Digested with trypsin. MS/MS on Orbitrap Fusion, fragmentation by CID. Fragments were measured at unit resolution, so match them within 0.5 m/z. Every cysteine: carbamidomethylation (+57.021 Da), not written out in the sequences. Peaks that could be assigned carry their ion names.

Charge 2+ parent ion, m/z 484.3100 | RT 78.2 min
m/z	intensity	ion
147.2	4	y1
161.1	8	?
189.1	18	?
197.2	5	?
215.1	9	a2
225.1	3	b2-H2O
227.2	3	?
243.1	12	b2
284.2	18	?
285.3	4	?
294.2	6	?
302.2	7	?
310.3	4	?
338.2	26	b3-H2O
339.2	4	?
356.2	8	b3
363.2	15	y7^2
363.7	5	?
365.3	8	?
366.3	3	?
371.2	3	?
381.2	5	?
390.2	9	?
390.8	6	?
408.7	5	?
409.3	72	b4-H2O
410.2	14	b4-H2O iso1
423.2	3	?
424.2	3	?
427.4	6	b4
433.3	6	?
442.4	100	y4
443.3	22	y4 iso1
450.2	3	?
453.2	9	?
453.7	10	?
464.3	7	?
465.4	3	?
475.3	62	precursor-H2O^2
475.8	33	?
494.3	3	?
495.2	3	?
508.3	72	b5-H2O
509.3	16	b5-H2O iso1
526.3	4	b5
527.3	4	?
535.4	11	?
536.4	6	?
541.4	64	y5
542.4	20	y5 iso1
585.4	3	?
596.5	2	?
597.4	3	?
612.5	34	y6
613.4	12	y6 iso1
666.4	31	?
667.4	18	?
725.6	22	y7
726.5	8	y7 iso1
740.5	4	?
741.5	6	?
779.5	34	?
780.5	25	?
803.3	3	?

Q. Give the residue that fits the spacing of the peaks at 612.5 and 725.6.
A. Taking the difference yields 113.1, in agreement with leucine or isoleucine (L/I), residue mass 113.1.

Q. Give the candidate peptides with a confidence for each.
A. {"ELLAVPVVK": "99%"}

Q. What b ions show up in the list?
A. b2, b3, b4 and b5.

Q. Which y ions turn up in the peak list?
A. y1, y4, y5, y6 and y7.